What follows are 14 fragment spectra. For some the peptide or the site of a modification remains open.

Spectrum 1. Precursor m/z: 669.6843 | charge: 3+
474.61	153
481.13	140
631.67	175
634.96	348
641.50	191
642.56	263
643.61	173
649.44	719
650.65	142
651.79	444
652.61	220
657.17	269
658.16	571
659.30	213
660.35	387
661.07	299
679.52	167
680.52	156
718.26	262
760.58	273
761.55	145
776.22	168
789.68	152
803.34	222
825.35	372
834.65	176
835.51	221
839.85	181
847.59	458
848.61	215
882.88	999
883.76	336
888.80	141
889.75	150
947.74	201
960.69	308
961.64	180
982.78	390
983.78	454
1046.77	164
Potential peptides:
- NKDVDYVLVLSGDHLYR picked at isotope +1 (secure, 99%)
Fragment assignments: {"882.88": "y15++", "847.59": "y7", "825.35": "y14++", "960.69": "y8", "760.58": "y6", "718.26": "y12++", "848.61": "y7 isotope", "947.74": "b8", "961.64": "y8 isotope", "834.65": "b7", "631.67": "y16+++", "1046.77": "b9", "474.61": "b8++", "761.55": "y6 isotope", "481.13": "y8++"}

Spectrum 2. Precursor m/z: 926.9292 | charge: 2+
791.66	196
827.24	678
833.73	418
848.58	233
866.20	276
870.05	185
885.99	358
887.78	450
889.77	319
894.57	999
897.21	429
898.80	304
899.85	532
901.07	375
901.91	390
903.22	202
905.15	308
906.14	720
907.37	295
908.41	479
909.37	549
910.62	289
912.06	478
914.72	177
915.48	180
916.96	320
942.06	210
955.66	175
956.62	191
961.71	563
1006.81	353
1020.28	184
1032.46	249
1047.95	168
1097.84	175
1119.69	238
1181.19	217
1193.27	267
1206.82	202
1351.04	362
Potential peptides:
- TVAGSSGSSSAGAGDVMQQR (probable, 90%)
Fragment assignments: {"827.24": "y18++", "961.71": "y9", "833.73": "y7", "1351.04": "y14", "1119.69": "y11", "1206.82": "y12", "791.66": "y17++"}

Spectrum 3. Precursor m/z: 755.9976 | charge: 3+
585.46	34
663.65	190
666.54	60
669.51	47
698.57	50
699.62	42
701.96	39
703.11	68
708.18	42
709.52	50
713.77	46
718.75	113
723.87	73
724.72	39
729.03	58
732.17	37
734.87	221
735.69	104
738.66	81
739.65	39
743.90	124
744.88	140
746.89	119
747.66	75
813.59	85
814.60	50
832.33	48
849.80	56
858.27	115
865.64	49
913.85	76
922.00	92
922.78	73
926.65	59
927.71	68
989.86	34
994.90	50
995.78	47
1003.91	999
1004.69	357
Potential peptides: not identified

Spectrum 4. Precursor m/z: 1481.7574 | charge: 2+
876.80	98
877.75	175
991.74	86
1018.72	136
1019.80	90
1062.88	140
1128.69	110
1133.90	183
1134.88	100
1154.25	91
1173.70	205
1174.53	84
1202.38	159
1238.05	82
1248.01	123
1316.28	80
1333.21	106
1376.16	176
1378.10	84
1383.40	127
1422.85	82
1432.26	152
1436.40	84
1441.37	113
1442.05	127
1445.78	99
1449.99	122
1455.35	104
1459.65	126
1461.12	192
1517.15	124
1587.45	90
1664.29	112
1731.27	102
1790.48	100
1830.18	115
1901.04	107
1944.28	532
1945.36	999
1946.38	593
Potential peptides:
- IPVSYFPDVPSGEVVEIAADTTIADTVR picked at isotope +1 (favoured, 70%)
Fragment assignments: {"1944.28": "y19", "1133.90": "y11", "1376.16": "y13", "1062.88": "y10", "1018.72": "b9", "1830.18": "y18-NH3", "1134.88": "y11 isotope", "876.80": "y8", "1019.80": "b9 isotope", "991.74": "y9"}

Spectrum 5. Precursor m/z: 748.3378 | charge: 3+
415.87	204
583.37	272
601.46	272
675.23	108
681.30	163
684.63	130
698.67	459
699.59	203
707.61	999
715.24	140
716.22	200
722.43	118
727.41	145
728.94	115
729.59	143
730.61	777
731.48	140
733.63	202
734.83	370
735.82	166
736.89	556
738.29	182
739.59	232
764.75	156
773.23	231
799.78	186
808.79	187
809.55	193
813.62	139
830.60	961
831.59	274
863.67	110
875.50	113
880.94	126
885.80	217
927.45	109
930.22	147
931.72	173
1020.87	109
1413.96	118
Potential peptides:
- GQQANGAAN(deam)GNAEQTPAAEAM(ox)PK (outside chance, 35%)
- GQQANGAANGN(deam)AEQTPAAEAM(ox)PK (outside chance, 20%)
- GQQAN(deam)GAANGNAEQTPAAEAM(ox)PK (outside chance, 15%)
- GQQANGAANGNAEQ(deam)TPAAEAM(ox)PK (outside chance, 10%)
The peaks do not settle the modification site.
Fragment assignments (top candidate): {"707.61": "b15++", "830.60": "y8", "698.67": "b8 or b15-H2O++", "831.59": "y8 isotope", "415.87": "y8++", "733.63": "y7", "716.22": "y14++", "931.72": "y9", "764.75": "y15-H2O++", "930.22": "y19++", "813.62": "b9 or y8-NH3", "1413.96": "b15", "1020.87": "y21-H2O++"}

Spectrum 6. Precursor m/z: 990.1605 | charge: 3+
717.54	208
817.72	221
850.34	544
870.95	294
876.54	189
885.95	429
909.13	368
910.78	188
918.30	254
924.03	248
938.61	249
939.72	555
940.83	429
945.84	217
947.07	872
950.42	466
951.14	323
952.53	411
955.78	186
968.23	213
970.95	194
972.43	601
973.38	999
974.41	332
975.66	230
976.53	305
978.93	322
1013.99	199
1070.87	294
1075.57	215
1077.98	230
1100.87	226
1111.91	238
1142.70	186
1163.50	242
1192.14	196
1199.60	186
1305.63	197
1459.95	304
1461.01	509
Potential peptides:
- FGLSADILGVEEDLPAAAEPAAEEAAADIL (uncertain, 60%)
Fragment assignments: {"973.38": "y10", "850.34": "b17++", "950.42": "b19++", "885.95": "b18++", "974.41": "y10 isotope", "1459.95": "b14", "1305.63": "b27++", "876.54": "b18-H2O++", "1199.60": "y12"}

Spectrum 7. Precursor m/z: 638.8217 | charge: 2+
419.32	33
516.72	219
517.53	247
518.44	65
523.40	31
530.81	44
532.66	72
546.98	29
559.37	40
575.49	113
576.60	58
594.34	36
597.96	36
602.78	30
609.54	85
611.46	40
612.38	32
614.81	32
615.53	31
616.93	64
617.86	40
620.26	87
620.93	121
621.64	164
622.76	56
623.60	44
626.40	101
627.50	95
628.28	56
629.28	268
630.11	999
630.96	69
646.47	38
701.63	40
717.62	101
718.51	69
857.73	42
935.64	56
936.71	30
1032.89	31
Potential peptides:
- VLQSMAAGVDER picked at isotope +1 (secure, 98%)
Fragment assignments: {"575.49": "y5", "717.62": "y7", "576.60": "y5 isotope", "935.64": "y9", "857.73": "b9", "559.37": "b5", "701.63": "b7", "646.47": "y6", "419.32": "y3", "936.71": "y9 isotope"}

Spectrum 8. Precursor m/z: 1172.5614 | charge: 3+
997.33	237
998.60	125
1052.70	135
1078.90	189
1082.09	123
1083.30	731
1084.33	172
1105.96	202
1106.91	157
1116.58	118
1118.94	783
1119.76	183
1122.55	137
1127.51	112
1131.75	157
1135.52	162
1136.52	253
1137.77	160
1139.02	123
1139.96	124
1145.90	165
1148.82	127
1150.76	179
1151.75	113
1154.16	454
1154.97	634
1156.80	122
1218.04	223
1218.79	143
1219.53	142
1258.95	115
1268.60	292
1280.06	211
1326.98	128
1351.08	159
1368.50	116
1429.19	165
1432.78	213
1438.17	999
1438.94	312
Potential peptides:
- SLVDLLPEITVVAGDPFN(deam)SDPDDPELM(ox)SEEVR (favoured, 75%)
Fragment assignments: {"1438.17": "y26++", "1118.94": "y20++", "1432.78": "y12", "1280.06": "b12", "1351.08": "b13", "1148.82": "b22++"}

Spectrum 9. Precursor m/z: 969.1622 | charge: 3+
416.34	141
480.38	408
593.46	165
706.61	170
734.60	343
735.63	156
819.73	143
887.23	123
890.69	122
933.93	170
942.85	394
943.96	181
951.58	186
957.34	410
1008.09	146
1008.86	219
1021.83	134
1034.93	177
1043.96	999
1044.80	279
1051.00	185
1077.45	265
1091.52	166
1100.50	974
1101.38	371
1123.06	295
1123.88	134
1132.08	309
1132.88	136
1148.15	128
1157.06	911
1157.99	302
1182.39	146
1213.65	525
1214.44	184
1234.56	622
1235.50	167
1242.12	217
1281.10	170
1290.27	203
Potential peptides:
- GVAVTN(deam)TPDVLTDETADLAMALLLGTM(ox)R (probable, 90%)
Fragment assignments: {"1043.96": "b21++", "1100.50": "b22++", "1157.06": "b23++", "1213.65": "b24++", "480.38": "y4", "942.85": "b19++", "1008.86": "b20++", "1242.12": "b25++", "1290.27": "y24++", "1034.93": "b21-H2O++", "1281.10": "y24-H2O++", "706.61": "y6", "933.93": "b19-H2O++", "1091.52": "b22-H2O++", "593.46": "y5", "1182.39": "y22++", "1148.15": "b23-H2O++", "890.69": "y8"}

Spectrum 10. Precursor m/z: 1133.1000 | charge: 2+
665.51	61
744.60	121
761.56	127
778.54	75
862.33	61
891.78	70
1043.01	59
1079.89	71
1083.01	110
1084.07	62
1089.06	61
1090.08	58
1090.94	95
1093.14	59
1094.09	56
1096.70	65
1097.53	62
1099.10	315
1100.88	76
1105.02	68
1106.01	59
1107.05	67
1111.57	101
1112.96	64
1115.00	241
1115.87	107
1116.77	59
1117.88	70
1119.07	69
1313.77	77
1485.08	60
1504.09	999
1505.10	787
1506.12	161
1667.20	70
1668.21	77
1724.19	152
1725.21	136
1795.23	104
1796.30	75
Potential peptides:
- LNEIAGYPSGEEILLFEEIK picked at isotope +1 (favoured, 75%)
Fragment assignments: {"1504.09": "y13", "1505.10": "y13 isotope", "1724.19": "y15", "1725.21": "y15 isotope", "761.56": "b7", "744.60": "b7-NH3", "1795.23": "y16", "1668.21": "y14 isotope", "778.54": "y6", "1796.30": "y16 isotope", "1667.20": "y14", "891.78": "y7", "665.51": "y5"}

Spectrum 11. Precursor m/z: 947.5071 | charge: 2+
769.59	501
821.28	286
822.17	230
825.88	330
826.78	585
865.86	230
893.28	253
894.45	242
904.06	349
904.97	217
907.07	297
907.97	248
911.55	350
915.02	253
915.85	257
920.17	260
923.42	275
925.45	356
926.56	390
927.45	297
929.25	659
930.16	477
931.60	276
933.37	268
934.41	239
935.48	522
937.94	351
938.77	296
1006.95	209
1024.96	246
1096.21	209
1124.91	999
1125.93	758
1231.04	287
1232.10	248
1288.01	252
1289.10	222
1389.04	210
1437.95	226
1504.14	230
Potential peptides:
- GGFKDTYPEDLLTPVLK picked at isotope +1 (uncertain, 50%)
Fragment assignments: {"1124.91": "y10", "1125.93": "y10 isotope", "769.59": "b7", "937.94": "precursor-H2O++"}

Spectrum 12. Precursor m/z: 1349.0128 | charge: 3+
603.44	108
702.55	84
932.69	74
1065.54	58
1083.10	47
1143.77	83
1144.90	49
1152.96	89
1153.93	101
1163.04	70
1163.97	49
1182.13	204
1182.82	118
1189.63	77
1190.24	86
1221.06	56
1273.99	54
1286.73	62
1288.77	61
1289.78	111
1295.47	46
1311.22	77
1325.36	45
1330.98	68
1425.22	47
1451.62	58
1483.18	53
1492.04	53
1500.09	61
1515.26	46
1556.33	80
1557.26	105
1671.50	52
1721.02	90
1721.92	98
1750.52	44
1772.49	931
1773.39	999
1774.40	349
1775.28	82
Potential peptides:
- ETIVLSTGEN(deam)VEPTEIEEAALQSSLIDQIMVVGQDQR picked at isotope +2 (uncertain, 50%)
- ETIVLSTGENVEPTEIEEAALQSSLIDQIMVVGQDQR picked at isotope +3 (outside chance, 15%)
- ETIVLSTGENVEPTEIEEAALQ(deam)SSLIDQIMVVGQDQR picked at isotope +2 (outside chance, 10%)
- ETIVLSTGENVEPTEIEEAALQSSLIDQ(deam)IMVVGQDQR picked at isotope +2 (outside chance, 10%)
A deamidated peptide is hard to tell from a heavier isotope of the unmodified one.
Fragment assignments (top candidate): {"603.44": "y5", "1557.26": "y28++", "1721.02": "b32++", "702.55": "y6", "1556.33": "b29++", "932.69": "y8", "1286.73": "y23++", "1288.77": "y11", "1273.99": "b12", "1671.50": "b31++"}

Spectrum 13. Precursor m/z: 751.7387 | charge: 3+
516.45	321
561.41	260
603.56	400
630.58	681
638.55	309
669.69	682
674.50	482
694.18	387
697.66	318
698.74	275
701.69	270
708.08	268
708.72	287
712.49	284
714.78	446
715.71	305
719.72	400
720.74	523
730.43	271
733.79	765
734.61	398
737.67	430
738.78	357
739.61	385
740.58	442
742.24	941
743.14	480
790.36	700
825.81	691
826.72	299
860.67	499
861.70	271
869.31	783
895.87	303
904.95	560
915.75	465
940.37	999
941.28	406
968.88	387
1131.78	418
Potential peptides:
- GREPGMGVQLAQIGLAASAAGAAR picked at isotope +1 (favoured, 70%)
- GREPGMGVQLAQ(deam)IGLAASAAGAAR (outside chance, 5%)
- GREPGMGVQ(deam)LAQIGLAASAAGAAR (outside chance, 5%)
A deamidated peptide is hard to tell from a heavier isotope of the unmodified one.
Fragment assignments (top candidate): {"940.37": "b20++", "869.31": "b18++", "790.36": "b16++", "825.81": "b17++", "669.69": "b13++", "904.95": "b19++", "674.50": "y8", "915.75": "y11", "603.56": "y7", "968.88": "b21++", "516.45": "y6"}

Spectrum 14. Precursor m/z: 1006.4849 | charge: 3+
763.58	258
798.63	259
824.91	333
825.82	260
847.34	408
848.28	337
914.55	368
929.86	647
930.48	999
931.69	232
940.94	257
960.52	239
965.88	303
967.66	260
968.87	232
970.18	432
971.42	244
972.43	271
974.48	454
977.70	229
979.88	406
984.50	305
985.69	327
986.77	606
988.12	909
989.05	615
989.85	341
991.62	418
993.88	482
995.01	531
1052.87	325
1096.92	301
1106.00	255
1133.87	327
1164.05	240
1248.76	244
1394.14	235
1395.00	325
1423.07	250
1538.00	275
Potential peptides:
- PSASQDEAKPVVDGVDSSGSDLLSSEVVDK (uncertain, 60%)
Fragment assignments: {"974.48": "y29+++", "847.34": "y17++", "914.55": "b9", "1052.87": "y21++", "1538.00": "y15", "798.63": "b16++", "763.58": "y7", "1423.07": "y14", "1248.76": "y12"}

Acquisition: organism=Selaginella moellendorffii. Co-fractionation mass spectrometry of a native protein extract from the spike moss Selaginella moellendorffii to discover conserved protein complexes. One extract from green tissue was separated by size exclusion chromatography and by a triple-column ion exchange series, and each fraction was analysed by LC-MS/MS. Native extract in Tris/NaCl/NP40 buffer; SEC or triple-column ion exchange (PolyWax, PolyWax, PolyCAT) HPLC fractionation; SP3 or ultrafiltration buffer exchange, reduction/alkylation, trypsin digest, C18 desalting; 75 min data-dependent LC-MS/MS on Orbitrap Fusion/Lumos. The protease here was trypsin. Data were collected on Orbitrap Fusion Lumos. Fragment m/z values are accurate only to about 0.5.